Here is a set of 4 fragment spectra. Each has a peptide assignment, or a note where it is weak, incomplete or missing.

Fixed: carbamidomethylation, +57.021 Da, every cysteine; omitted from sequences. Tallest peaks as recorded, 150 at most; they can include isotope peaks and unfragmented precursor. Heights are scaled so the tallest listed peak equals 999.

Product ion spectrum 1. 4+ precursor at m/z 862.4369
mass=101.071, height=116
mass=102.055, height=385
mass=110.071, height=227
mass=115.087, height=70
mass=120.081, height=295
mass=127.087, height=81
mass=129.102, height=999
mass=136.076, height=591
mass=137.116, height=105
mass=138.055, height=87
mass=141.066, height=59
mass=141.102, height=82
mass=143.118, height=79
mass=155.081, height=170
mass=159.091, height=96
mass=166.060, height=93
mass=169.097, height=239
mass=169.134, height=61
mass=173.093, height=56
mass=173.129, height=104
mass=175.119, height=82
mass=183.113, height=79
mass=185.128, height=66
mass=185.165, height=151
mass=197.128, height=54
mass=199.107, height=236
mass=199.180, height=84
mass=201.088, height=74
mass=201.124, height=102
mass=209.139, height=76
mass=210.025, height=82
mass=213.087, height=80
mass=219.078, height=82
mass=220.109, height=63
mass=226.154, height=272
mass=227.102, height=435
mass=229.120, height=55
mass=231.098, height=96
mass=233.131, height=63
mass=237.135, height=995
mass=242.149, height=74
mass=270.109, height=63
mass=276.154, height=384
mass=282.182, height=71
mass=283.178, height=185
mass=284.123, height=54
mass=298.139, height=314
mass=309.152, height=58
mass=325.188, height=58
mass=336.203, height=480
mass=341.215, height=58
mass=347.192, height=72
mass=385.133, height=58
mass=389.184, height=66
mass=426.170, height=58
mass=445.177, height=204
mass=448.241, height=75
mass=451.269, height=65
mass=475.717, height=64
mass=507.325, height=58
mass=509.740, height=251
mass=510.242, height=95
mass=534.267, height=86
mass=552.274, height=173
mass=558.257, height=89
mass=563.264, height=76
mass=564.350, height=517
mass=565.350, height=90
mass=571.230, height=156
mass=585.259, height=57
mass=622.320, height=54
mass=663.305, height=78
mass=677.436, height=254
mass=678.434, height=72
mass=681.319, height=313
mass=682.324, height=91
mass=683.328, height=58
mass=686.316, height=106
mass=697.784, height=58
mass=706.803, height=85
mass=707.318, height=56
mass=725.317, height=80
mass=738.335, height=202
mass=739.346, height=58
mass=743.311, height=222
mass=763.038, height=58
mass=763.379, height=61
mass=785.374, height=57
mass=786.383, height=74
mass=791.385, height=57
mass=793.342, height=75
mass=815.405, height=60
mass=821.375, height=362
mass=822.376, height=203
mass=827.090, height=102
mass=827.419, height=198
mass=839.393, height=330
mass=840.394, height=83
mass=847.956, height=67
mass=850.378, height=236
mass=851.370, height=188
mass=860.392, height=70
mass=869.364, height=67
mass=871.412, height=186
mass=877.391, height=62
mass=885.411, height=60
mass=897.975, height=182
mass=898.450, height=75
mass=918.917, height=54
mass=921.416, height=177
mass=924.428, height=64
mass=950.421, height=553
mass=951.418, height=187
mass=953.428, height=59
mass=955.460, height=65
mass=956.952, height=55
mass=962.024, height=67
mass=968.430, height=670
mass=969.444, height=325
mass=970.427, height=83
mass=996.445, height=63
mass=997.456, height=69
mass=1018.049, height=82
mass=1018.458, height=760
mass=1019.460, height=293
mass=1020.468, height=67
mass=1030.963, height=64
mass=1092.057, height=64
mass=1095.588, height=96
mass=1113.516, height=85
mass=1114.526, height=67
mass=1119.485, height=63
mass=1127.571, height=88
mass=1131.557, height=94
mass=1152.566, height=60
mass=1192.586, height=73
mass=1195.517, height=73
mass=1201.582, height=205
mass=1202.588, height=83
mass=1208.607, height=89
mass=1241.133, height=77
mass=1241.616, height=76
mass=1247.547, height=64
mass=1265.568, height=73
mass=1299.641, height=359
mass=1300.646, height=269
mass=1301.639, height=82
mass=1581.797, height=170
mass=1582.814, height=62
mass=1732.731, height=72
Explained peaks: y2 +KE (276.154), y3 +A (347.192), y4 +T (448.241), y5 +D (563.264), y7 +TE (793.342), y8 +G (850.378), y9 +A (921.416), y10 +P (1018.458), y10^2 (509.740), y11 +L (1131.557), y13 +PA (1299.641), y16 +GPK (1581.797), y17^2 +L (847.956), y20^2 +LQV (1018.049), y24^3 (827.090), b2 +VH (237.135), b3 +V (336.203), b5 +SE (552.274), b6 +E (681.319), b7 +G (738.335), b8 +T (839.393), b9 +E (968.430), b12 +PEA (1265.568), b13^2 +M[+15.9949] (706.803), b5-18 (534.267), b6-18 (663.305), b8-18 (821.375), b9-18 (950.421), b9-18^2 (475.717), b12-18 (1247.547), b13-18^2 (697.784), b17-18^2 (924.428), a2 (209.139), int(GP-28) (127.087), int(PA-28) (141.102), int(GP) (155.081), int(PA) (169.097), int(TA) (173.093), int(AL) (185.128), int(EP-28) (199.107), int(EA) (201.088), int(TE-18) (213.087), int(AM[+15.9949]) (219.078), int(PK) (226.154), int(EP) (227.102), int(TE) (231.098), int(LQ) (242.149), int(PAL) (282.182), int(GPK) (283.178), int(PEA) (298.139), int(LQV) (341.215), int(M[+15.9949]LQ) (389.184), int(PEAM[+15.9949]) (445.177), int(PKPAL) (507.325), int(PEAM[+15.9949]L) (558.257), int(PEAM[+15.9949]LQ) (686.316), Imm-Q (101.071), Imm-E (102.055), Imm-H (110.071), y10^2 13C (510.242), b6 13C (682.324), b6 13C2 (683.328), b8-18 13C (822.376), y24^3 13C (827.419), b8 13C (840.394), b9-18 13C (951.418), y10 13C (1019.460), y10 13C2 (1020.468), y13 13C (1300.646), y13 13C2 (1301.639), y16 13C (1582.814)
Top hit: VHVSEEGTEPEAM[+15.9949]LQVLGPKPALPAGTEDTAKE (prob. 99%)
Calculated mass: 3445.6923 Da
Source protein: Gelsolin (GSN, P06396)
Measured neutral mass: 3445.718 Da

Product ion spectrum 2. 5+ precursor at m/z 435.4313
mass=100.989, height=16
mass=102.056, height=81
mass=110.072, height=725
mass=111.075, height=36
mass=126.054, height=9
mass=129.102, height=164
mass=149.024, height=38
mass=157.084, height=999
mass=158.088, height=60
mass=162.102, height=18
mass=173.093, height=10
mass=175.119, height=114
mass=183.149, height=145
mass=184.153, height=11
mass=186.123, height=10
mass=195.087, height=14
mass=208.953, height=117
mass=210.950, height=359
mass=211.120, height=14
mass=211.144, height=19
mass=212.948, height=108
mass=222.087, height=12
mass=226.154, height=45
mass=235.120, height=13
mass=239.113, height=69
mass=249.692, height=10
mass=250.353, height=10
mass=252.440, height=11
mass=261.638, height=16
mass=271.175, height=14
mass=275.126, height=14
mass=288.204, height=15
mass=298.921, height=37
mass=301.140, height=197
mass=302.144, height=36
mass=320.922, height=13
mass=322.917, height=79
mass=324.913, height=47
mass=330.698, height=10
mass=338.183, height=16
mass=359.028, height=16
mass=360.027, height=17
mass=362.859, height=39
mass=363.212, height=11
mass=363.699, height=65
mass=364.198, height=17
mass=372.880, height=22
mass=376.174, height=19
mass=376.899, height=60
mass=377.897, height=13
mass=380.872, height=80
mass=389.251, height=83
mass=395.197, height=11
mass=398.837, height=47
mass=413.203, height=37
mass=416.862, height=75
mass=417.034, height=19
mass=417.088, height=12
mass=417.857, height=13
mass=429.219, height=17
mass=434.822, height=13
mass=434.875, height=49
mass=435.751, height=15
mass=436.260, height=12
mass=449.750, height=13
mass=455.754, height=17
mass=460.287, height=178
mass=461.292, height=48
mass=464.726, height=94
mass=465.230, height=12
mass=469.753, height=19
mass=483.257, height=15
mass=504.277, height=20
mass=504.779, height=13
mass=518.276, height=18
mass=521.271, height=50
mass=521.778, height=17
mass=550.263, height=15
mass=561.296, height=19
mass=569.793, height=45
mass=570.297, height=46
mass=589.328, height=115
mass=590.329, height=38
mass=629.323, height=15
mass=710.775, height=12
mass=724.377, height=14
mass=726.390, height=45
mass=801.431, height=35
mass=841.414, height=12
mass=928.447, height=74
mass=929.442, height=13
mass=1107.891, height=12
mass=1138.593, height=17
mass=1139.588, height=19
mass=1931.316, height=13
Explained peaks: y1 +R (175.119), y2 +L (288.204), y3 +T (389.251), y4 +A (460.287), y5 +E (589.328), y6 +H (726.390), y6^2 (363.699), y7 +D (841.414), y8 +S (928.447), y8^2 (464.726), y9^2 +L (521.271), y10 +P (1138.593), y10^2 (569.793), b6^2 (330.698), b8^2 +TH (449.750), b9^2 +H (518.276), b13^2 (724.377), b13^3 (483.257), b17^3 (629.323), y2-17 (271.175), y3-18^2 (186.123), int(THV) (338.183), int(THH) (376.174), int(PLSD) (413.203), int(PLSDH) (550.263), Imm-E (102.056), Imm-H (110.072), Imm-H 13C (111.075), y6^2 13C (364.198), y4 13C (461.292), y8^2 13C (465.230), y9^2 13C (521.778), y10^2 13C (570.297), y5 13C (590.329), y10 13C (1139.588)
Top hit: PPKTHVTHHPLSDHEATLR (prob. 50%); alternatively PPKTHVTHHPISDHEATLR (prob. 50%)
Measured neutral mass: 2172.120 Da

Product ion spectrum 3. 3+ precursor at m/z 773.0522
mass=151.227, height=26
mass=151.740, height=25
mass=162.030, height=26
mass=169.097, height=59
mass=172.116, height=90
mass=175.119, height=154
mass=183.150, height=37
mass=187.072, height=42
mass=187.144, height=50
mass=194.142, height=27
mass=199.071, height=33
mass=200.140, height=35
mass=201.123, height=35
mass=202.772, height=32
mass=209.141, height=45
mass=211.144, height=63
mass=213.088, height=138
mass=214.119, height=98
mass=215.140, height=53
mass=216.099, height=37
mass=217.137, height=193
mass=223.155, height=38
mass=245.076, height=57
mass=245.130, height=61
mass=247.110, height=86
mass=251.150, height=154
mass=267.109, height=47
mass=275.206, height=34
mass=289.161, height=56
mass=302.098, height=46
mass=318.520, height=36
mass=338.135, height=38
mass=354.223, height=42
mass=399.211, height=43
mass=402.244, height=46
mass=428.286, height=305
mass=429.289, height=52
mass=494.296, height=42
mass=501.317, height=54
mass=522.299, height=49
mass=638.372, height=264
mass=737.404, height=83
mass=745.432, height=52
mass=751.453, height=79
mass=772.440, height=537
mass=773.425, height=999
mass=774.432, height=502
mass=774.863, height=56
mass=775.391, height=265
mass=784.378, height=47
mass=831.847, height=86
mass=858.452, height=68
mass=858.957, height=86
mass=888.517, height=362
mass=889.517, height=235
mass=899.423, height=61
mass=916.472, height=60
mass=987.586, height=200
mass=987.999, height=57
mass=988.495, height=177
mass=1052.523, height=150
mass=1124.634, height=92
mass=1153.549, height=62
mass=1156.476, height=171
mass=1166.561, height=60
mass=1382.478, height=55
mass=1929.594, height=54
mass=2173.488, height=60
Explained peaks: y1 +R (175.119), y3 +GG (289.161), y4 +L (402.244), y5 +V (501.317), y6 +H (638.372), y7 +L (751.453), y8 +H (888.517), y9 +V (987.586), y9^2 (494.296), y10 +H (1124.634), y13^2 +SVY (737.404), y16^2 +GGQ (858.452), y19^2 +GSD (987.999), y20^2 +E (1052.523), b2 +VN (214.119), y16^2 13C (858.957), y8 13C (889.517)
Top hit: VNEGSDGGQSVYHVHLHVLGGR (prob. 99%)
Calculated mass: 2316.1359 Da
Source protein: Adenosine 5'-monophosphoramidase HINT1 (HINT1, P49773)
Measured neutral mass: 2316.135 Da

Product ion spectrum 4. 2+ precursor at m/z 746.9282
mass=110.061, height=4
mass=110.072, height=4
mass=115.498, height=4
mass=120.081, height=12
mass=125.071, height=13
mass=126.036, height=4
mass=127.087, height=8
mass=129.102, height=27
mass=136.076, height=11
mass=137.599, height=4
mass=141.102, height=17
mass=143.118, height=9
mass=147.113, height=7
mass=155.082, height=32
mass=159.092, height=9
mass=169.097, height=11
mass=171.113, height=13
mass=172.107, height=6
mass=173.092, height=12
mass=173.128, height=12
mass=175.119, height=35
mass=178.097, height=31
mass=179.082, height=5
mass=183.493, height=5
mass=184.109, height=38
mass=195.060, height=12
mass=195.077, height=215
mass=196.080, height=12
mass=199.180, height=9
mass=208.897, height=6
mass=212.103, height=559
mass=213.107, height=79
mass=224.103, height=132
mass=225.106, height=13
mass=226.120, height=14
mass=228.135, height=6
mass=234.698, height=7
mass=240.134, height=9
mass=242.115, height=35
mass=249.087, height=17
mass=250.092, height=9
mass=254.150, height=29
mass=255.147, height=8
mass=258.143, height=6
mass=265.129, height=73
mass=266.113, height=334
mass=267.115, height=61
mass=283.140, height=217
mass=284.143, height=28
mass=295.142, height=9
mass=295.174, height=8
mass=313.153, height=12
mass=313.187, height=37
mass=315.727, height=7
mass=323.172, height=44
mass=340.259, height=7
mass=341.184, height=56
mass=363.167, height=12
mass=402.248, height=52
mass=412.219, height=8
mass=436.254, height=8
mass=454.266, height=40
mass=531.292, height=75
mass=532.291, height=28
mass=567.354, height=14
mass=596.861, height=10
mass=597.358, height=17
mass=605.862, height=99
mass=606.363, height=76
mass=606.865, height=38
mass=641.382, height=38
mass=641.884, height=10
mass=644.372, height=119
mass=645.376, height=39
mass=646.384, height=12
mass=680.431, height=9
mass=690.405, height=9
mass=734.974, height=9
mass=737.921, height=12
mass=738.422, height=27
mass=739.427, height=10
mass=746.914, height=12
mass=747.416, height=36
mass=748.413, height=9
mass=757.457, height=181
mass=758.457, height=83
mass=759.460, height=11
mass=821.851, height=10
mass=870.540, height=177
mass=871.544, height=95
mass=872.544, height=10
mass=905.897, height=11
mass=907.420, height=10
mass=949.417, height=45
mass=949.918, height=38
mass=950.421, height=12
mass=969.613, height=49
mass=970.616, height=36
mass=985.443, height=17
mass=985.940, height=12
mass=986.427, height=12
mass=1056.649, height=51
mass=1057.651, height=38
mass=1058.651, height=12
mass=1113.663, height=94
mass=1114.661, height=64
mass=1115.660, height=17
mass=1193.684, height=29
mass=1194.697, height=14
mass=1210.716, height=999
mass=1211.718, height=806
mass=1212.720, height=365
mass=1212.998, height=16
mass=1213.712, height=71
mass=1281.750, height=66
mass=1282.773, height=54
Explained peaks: y1 +R (175.119), y3 +NL (402.248), y4 +E (531.292), y5 +L (644.372), y6 +L (757.457), y7 +I (870.540), y8 +V (969.613), y9 +S (1056.649), y10 +G (1113.663), y11 +P (1210.716), y11^2 (605.862), y12 +A (1281.750), y12^2 (641.382), b2 +NP (212.103), b3 +A (283.140), y11-17 (1193.684), y11-18^2 (596.861), b2-17 (195.077), b3-18 (265.129), b3-17 (266.113), b4-17 (363.167), a2 (184.109), a3 (255.147), parent-18^2 (737.921), parent-17^2 (738.422), int(PG-28) (127.087), int(PA-28) (141.102), int(PG) (155.082), int(PA) (169.097), int(PGS-18) (224.103), int(APG) (226.120), int(NL) (228.135), int(PGS) (242.115), int(APGS) (313.153), int(PAPG) (323.172), int(ILL) (340.259), int(PGSV) (341.184), int(PGSVI) (454.266), int(PGSVIL) (567.354), b2-17 13C (196.080), b2 13C (213.107), int(PGS-18) 13C (225.106), b3-17 13C (267.115), b3 13C (284.143), y4 13C (532.291), y11^2 13C (606.363), y11^2 13C2 (606.865), y12^2 13C (641.884), y5 13C (645.376), y5 13C2 (646.384), y6 13C (758.457), y6 13C2 (759.460), y7 13C (871.544), y7 13C2 (872.544), y8 13C (970.616), y9 13C (1057.651), y9 13C2 (1058.651), y10 13C (1114.661), y10 13C2 (1115.660), y11-17 13C (1194.697), y11 13C (1211.718), y11 13C2 (1212.720), y11 13C3 (1213.712)
Top hit: NPAPGSVILLENLR (prob. 99%)
Calculated mass: 1491.8409 Da
Source protein: Phosphoglycerate kinase 2 (PGK2, P07205)
Measured neutral mass: 1491.842 Da

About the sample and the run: The sample derives from Homo sapiens. The peptide ions were fragmented by HCD.